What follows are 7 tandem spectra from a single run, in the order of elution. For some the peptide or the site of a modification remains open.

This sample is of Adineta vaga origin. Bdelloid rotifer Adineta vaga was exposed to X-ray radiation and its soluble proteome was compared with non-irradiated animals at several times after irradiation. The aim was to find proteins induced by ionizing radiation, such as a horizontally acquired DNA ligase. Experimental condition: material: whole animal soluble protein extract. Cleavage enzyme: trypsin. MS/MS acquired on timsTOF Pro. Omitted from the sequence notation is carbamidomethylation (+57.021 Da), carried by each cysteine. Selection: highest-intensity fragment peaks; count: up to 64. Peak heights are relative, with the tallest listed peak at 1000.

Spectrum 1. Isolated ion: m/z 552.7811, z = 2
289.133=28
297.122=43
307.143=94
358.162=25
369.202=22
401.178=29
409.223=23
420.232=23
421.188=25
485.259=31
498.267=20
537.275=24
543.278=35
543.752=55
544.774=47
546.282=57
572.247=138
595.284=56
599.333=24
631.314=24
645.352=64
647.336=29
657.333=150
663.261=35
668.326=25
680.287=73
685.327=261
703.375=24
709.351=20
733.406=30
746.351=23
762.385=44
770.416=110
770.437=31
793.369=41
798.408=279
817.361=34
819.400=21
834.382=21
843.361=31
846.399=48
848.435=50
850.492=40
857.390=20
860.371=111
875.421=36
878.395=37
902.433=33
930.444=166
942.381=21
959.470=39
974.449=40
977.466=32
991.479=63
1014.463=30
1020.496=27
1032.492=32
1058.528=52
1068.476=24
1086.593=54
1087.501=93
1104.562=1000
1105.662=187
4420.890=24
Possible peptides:
- REDGNLICK: 80%
Labelled peaks:
- y2-H2O, 289.133
- y2, 307.143
- b3, 401.178
- y3, 420.232
- b5, 572.247
- a6, 657.333
- b6, 685.327
- a7, 770.416
- b7, 798.408
- y7, 819.400
- y8-H2O, 930.444

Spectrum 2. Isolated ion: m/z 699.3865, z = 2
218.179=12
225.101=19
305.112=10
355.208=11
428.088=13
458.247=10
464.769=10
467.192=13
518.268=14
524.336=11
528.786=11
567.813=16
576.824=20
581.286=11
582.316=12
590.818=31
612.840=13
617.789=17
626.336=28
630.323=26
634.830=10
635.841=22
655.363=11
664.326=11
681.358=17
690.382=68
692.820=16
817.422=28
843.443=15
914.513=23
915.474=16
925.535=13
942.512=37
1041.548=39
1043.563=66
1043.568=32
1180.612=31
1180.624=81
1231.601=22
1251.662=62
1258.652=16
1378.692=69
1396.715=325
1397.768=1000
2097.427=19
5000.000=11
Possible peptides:
- LSRPFQNVTHAK: 90%
Chemical formula: C62H100N20O17
Error: +0.7 ppm
Labelled peaks:
- y3, 355.208
- b10^2+, 590.818
- b11^2+, 626.336
- precursor-H2O^2+, 690.382
- b7, 843.443
- b8, 942.512
- y9, 1041.548
- b9, 1043.563
- b10, 1180.624
- b11, 1251.662
- precursor, 1397.768

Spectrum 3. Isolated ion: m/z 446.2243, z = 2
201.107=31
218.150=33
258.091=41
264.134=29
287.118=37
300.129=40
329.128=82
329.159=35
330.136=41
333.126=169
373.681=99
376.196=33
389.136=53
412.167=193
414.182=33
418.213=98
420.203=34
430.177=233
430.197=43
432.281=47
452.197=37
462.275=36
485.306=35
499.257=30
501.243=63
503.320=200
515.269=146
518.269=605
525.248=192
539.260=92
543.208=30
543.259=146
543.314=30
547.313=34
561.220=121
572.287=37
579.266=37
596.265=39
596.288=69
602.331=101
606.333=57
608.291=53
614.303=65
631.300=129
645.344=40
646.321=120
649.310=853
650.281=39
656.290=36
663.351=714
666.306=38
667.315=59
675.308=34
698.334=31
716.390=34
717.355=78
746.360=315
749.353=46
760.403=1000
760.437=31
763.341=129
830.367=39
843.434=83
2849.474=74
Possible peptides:
- MPCATIAK: 98%
Chemical formula: C37H66N10O11S2
Error: -1.5 ppm
Labelled peaks:
- a2, 201.107
- y2, 218.150
- int. PCA, 329.128
- int. CAT, 333.126
- b3, 389.136
- int. PCAT, 430.177
- y4, 432.281
- y5-H2O, 485.306
- y5, 503.320
- b5-H2O, 543.208
- int. PCATI, 543.259
- b5, 561.220
- y6-H2O, 645.344
- y6-NH3, 646.321
- b6-H2O, 656.290
- y6, 663.351
- y7, 760.403

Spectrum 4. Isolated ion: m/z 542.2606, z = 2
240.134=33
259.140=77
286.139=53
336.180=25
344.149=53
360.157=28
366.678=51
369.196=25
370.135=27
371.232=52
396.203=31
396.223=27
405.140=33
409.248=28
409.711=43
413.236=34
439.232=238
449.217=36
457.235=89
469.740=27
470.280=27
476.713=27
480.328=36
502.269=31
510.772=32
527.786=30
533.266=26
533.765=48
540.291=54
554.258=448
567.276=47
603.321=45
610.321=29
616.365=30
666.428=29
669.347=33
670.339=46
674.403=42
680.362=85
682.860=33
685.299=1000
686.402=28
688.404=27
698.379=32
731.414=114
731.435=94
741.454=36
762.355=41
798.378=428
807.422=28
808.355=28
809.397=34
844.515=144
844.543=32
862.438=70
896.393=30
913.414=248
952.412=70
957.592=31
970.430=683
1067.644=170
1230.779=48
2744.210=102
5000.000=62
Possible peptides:
- LGDIMDYTR: 99%
Chemical formula: C46H74N12O16S
Error: +0.0 ppm
Labelled peaks:
- y2-NH3, 259.140
- b3, 286.139
- int. DIM, 360.157
- y3, 439.232
- y8-H2O^2+, 476.713
- y4, 554.258
- y5, 685.299
- y6, 798.378
- b7, 808.355
- y7-NH3, 896.393
- y7, 913.414
- y8-H2O, 952.412
- y8, 970.430

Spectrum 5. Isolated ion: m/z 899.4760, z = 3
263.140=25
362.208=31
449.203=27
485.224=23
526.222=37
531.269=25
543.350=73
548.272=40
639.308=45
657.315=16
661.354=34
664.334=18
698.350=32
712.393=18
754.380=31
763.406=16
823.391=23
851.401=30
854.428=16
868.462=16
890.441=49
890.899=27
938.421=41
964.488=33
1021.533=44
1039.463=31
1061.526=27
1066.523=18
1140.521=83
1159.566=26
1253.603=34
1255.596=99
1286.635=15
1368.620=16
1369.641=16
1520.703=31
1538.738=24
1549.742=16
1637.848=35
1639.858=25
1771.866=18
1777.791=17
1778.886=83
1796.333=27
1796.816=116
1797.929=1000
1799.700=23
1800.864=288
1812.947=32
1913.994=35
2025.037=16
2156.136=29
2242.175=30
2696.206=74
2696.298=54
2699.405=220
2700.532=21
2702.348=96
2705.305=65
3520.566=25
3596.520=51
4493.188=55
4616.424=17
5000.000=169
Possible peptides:
- QNAINNQLYRSTIESWQFKSLR: 60%
Labelled peaks:
- y16^2+, 1021.533
- y13, 1637.848
- y15, 1913.994
- y16-NH3, 2025.037
- y17, 2156.136

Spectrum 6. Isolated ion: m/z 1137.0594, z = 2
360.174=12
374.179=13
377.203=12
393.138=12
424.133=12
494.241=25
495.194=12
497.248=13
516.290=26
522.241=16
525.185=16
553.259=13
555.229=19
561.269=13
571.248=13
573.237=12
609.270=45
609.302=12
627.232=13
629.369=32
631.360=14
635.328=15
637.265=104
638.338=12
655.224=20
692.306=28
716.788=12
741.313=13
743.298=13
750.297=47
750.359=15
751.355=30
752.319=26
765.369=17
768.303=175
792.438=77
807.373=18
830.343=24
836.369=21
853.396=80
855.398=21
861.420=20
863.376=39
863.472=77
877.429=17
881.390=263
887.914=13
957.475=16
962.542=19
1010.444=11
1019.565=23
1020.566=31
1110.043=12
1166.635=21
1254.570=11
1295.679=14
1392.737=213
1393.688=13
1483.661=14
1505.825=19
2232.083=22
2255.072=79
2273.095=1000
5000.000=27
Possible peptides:
- IMDGGYMLPEFGVAYIKNVR: 55%
Labelled peaks:
- int. DGGY, 393.138
- a6, 609.270
- b6, 637.265
- b7-H2O, 750.297
- b7, 768.303
- a8, 853.396
- b8-H2O, 863.376
- b8, 881.390
- b11, 1254.570
- y12, 1392.737
- y13, 1505.825

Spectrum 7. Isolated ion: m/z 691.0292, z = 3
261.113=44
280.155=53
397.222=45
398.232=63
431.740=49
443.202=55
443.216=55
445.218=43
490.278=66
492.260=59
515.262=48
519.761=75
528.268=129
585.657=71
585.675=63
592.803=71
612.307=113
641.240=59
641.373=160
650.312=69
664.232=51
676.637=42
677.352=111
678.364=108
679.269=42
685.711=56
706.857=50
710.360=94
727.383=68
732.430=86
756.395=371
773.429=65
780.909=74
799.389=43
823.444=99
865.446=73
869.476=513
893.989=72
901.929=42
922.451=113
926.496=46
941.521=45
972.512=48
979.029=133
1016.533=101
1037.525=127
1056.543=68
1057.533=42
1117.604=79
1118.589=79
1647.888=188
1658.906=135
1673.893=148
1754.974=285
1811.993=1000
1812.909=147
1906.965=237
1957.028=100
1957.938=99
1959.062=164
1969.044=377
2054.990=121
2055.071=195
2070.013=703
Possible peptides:
- LGAYHAPIMTFLDFSFLK: 90%
Chemical formula: C101H147N21O24S
Error: +0.4 ppm
Labelled peaks:
- int. AYHA, 443.202
- b10^2+, 528.268
- b11-H2O^2+, 592.803
- y5, 641.373
- b13-H2O^2+, 706.857
- b7, 710.360
- y6, 756.395
- b8, 823.444
- y7, 869.476
- y8, 1016.533
- b10-H2O, 1037.525
- y9, 1117.604
- y15-NH3, 1812.909
- b17-H2O, 1906.965